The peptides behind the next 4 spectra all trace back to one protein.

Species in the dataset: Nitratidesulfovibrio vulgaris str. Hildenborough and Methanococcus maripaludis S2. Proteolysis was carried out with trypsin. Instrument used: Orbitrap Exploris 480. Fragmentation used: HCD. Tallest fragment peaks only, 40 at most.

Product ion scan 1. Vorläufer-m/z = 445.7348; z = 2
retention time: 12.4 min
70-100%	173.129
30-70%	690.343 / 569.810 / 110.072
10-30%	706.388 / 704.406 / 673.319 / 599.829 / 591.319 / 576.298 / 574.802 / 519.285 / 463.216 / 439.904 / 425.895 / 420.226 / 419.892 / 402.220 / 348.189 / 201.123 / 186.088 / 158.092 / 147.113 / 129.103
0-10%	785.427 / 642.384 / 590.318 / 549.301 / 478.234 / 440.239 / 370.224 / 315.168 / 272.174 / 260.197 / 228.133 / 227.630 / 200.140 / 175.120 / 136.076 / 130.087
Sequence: SLNLDSNK
Confidence: fairly confident
Other possibilities: SLNISNDK (doubtful)
The evidence is split between these peptides.
Marked peaks for the first candidate:
y1-H2O: 129.103
y1-NH3: 130.087
y1: 147.113
a2: 173.129
int. LN-CO: 200.140
b2: 201.123
int. LN: 228.133
b3: 315.168
y3: 348.189
y7²⁺: 402.220
y4: 463.216
y5: 576.298
y6-NH3: 673.319
y6: 690.343

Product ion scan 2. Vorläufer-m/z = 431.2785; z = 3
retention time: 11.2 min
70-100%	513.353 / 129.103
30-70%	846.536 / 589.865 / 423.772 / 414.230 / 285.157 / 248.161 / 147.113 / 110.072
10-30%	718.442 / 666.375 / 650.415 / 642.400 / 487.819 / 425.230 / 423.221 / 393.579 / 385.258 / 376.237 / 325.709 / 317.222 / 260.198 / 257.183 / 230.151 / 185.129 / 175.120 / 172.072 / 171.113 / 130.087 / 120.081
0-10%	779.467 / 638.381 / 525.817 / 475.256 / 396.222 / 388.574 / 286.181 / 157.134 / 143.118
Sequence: LGFKPVHPIRK
Confidence: fairly confident
Marked peaks:
imm. H: 110.072
imm. F: 120.081
y1-H2O: 129.103
y1-NH3: 130.087
a2: 143.118
y1: 147.113
b2: 171.113
y4²⁺: 257.183
y5²⁺: 325.709
y10³⁺: 393.579
y7²⁺: 423.772
y8²⁺: 487.819
y4: 513.353
y10²⁺: 589.865
b6: 642.400
y5: 650.415
b7: 779.467
y7: 846.536

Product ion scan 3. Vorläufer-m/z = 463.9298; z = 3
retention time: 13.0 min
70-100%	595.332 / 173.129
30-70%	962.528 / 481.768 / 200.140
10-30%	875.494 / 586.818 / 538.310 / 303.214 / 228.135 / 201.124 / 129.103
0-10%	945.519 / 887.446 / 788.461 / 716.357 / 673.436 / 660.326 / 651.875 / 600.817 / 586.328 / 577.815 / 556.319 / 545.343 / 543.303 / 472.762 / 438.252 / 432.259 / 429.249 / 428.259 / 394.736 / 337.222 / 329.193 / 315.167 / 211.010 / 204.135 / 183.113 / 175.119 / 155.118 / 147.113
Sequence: SLNISSDKLEKR
Confidence: confident
Marked peaks:
a2: 173.129
y1: 175.119
b2-H2O: 183.113
int. LN-CO: 200.140
b2: 201.124
int. LN: 228.135
y2: 303.214
b3: 315.167
y5²⁺: 337.222
y6²⁺: 394.736
y7-H2O²⁺: 429.249
y3: 432.259
y7²⁺: 438.252
y8-H2O²⁺: 472.762
y8²⁺: 481.768
y9²⁺: 538.310
y4: 545.343
y10-H2O²⁺: 586.328
y10-NH3²⁺: 586.818
y10²⁺: 595.332
y11²⁺: 651.875
y5: 673.436
y6: 788.461
y7: 875.494
y8: 962.528

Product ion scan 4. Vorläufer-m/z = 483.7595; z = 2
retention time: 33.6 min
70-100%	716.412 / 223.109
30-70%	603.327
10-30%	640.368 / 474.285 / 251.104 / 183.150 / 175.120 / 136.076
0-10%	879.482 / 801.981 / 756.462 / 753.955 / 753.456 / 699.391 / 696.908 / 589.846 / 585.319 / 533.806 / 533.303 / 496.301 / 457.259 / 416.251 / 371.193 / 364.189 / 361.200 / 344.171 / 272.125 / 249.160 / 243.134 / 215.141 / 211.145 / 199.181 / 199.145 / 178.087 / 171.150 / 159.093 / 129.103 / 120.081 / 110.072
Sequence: SYLELWR
Confidence: confident
Marked peaks:
imm. Y: 136.076
imm. W: 159.093
y1: 175.120
int. LE-CO: 215.141
a2: 223.109
int. LE: 243.134
b2: 251.104
y2-NH3: 344.171
y2: 361.200
b3: 364.189
y3-NH3: 457.259
y3: 474.285
y4-H2O: 585.319
y4: 603.327
y5-NH3: 699.391
y5: 716.412
y6: 879.482

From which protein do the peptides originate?
RNA-binding region RNP-1 (RNA recognition motif):Adenylate cyclase (MMP1064, Q6LYC7, Methanococcus maripaludis).

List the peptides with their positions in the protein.
SLNLDSNK (59-66), LGFKPVHPIRK (105-115), SLNISSDKLEKR (164-175), SYLELWR (176-182).

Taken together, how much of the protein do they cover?
In residues: 38 of 187, or 20%.